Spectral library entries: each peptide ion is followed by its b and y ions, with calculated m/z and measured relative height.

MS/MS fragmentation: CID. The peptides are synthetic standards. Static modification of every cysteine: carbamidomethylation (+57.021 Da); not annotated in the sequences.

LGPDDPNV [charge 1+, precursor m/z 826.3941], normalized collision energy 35
- 329.182  62.99 [y3+]
- 383.193  4.00 [b4+]
- 444.209  12.00 [y4+]
- 498.219  100.00 [b5+]
- 559.236  2.00 [y5+]
- 595.272  2.00 [b6+]
- 656.289  79.00 [y6+]
- 709.315  22.00 [b7+]
- 713.310  12.00 [y7+]

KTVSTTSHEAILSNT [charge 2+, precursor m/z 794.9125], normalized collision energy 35
- 234.108  2.00 [y2+]
- 321.140  5.00 [y3+]
- 329.218  2.00 [b3+]
- 416.250  14.00 [b4+]
- 434.225  15.00 [y4+]
- 486.243  4.00 [y9++]
- 517.298  3.00 [b5+]
- 521.762  24.00 [b10++]
- 547.309  7.00 [y5+]
- 578.304  54.00 [b11++]
- 618.346  7.00 [y6+]
- 634.846  83.01 [b12++]
- 678.362  56.98 [b13++]
- 705.378  6.00 [b7+]
- 735.383  50.00 [b14++]
- 747.388  4.00 [y7+]
- 842.437  12.00 [b8+]
- 884.447  7.00 [y8+]
- 971.479  26.00 [y9+]
- 1042.516  30.00 [b10+]
- 1072.527  4.00 [y10+]
- 1155.600  100.00 [b11+]
- 1173.575  3.00 [y11+]
- 1260.607  7.00 [y12+]
- 1268.684  60.01 [b12+]
- 1355.717  11.00 [b13+]
- 1359.675  4.00 [y13+]
- 1460.723  6.00 [y14+]

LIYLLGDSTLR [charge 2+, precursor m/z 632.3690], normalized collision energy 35
- 227.175  7.00 [b2+]
- 288.203  3.00 [y2+]
- 389.251  4.00 [y3+]
- 390.239  16.00 [b3+]
- 476.283  10.00 [y4+]
- 503.323  30.00 [b4+]
- 519.285  15.00 [y9++]
- 575.827  3.00 [y10++]
- 591.310  12.00 [y5+]
- 616.407  62.01 [b5+]
- 648.331  100.00 [y6+]
- 673.428  9.00 [b6+]
- 761.415  31.01 [y7+]
- 788.455  4.00 [b7+]
- 874.499  14.00 [y8+]
- 875.487  9.00 [b8+]
- 976.535  2.00 [b9+]
- 1037.563  30.00 [y9+]
- 1089.619  2.00 [b10+]

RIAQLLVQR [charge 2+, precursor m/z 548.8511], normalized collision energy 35
- 175.119  34.28 [y1+]
- 270.192  5.71 [b2+]
- 291.690  2.86 [b5++]
- 303.178  8.57 [y2+]
- 341.230  8.57 [b3+]
- 348.232  8.57 [b6++]
- 378.740  5.71 [y6++]
- 397.766  5.71 [b7++]
- 402.246  22.85 [y3+]
- 414.259  2.86 [y7++]
- 461.795  14.28 [b8++]
- 469.288  28.56 [b4+]
- 470.801  22.85 [y8++]
- 515.330  28.56 [y4+]
- 582.372  57.13 [b5+]
- 628.414  28.56 [y5+]
- 695.456  97.12 [b6+]
- 756.473  28.56 [y6+]
- 794.525  100.00 [b7+]
- 827.510  74.27 [y7+]
- 922.583  97.12 [b8+]
- 940.594  88.57 [y8+]

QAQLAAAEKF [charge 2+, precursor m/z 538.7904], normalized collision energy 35
- 166.086  13.00 [y1+]
- 200.103  4.00 [b2+]
- 283.153  7.00 [y5++]
- 294.181  18.99 [y2+]
- 328.162  6.00 [b3+]
- 375.213  1.00 [y7++]
- 423.224  15.00 [y3+]
- 439.243  10.00 [y8++]
- 441.246  14.00 [b4+]
- 456.251  100.00 [b9++]
- 474.761  8.00 [y9++]
- 494.261  43.99 [y4+]
- 512.283  15.00 [b5+]
- 565.298  45.00 [y5+]
- 583.320  11.00 [b6+]
- 636.335  37.99 [y6+]
- 654.357  7.00 [b7+]
- 749.419  16.00 [y7+]
- 783.400  17.00 [b8+]
- 877.478  13.00 [y8+]
- 911.495  9.00 [b9+]
- 948.515  2.00 [y9+]

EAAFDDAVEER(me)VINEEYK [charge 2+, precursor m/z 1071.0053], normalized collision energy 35
- 310.176  10.00 [y2+]
- 439.219  9.00 [y3+]
- 534.219  2.00 [b5+]
- 568.261  8.00 [y4+]
- 597.312  3.00 [y9++]
- 624.281  1.00 [b11++]
- 649.246  5.00 [b6+]
- 661.833  2.00 [y10++]
- 673.815  1.00 [b12++]
- 682.304  24.00 [y5+]
- 711.367  2.00 [y11++]
- 720.284  3.00 [b7+]
- 730.357  3.00 [b13++]
- 746.886  79.98 [y12++]
- 787.378  2.00 [b14++]
- 795.388  17.00 [y6+]
- 804.399  100.00 [y13++]
- 819.352  3.00 [b8+]
- 851.900  4.00 [b15++]
- 861.913  5.00 [y14++]
- 894.457  10.00 [y7+]
- 916.421  5.00 [b16++]
- 935.447  18.01 [y15++]
- 948.395  5.00 [b9+]
- 970.965  34.01 [y16++]
- 997.953  2.00 [b17++]
- 1006.484  28.00 [y17++]
- 1064.573  9.00 [y8+]
- 1193.616  29.00 [y9+]
- 1247.554  7.00 [b11+]
- 1322.659  26.00 [y10+]
- 1346.622  14.00 [b12+]
- 1421.727  10.00 [y11+]
- 1459.706  34.01 [b13+]
- 1492.764  25.00 [y12+]
- 1573.749  10.00 [b14+]
- 1607.791  8.00 [y13+]
- 1702.792  13.00 [b15+]
- 1722.818  4.00 [y14+]
- 1831.834  27.00 [b16+]
- 1994.898  4.00 [b17+]

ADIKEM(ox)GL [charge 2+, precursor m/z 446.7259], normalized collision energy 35
- 132.102  4.00 [y1+]
- 187.071  33.01 [b2+]
- 189.123  21.00 [y2+]
- 300.155  16.00 [b3+]
- 336.159  6.00 [y3+]
- 352.668  2.00 [b6++]
- 353.694  36.01 [y6++]
- 381.179  12.00 [b7++]
- 411.207  10.00 [y7++]
- 428.250  18.01 [b4+]
- 465.201  7.00 [y4+]
- 557.293  5.00 [b5+]
- 593.296  93.02 [y5+]
- 704.328  37.01 [b6+]
- 706.380  100.00 [y6+]
- 761.350  27.00 [b7+]
- 821.407  8.00 [y7+]

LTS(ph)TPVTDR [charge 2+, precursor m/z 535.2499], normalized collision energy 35
- 175.119  4.00 [y1+]
- 215.139  18.01 [b2+]
- 290.146  4.00 [y2+]
- 294.161  6.00 [y5++]
- 382.137  7.00 [b3+]
- 391.194  13.00 [y3+]
- 478.708  14.00 [y8++]
- 483.185  4.00 [b4+]
- 490.262  4.00 [y4+]
- 587.315  100.00 [y5+]
- 679.306  3.00 [b6+]
- 688.362  13.00 [y6+]
- 855.361  33.01 [y7+]
- 895.381  2.00 [b8+]
- 956.408  3.00 [y8+]

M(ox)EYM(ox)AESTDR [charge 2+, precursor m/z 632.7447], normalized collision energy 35
- 277.085  18.01 [b2+]
- 290.146  14.00 [y2+]
- 391.194  23.00 [y3+]
- 413.174  3.00 [y7++]
- 440.149  30.00 [b3+]
- 478.226  85.99 [y4+]
- 494.706  14.00 [y8++]
- 559.227  18.99 [y9++]
- 587.184  100.00 [b4+]
- 607.268  54.00 [y5+]
- 658.221  20.00 [b5+]
- 678.305  66.02 [y6+]
- 787.264  23.00 [b6+]
- 825.341  60.99 [y7+]
- 874.296  8.00 [b7+]
- 975.343  12.00 [b8+]
- 988.404  79.98 [y8+]
- 1090.370  18.01 [b9+]
- 1117.447  15.00 [y9+]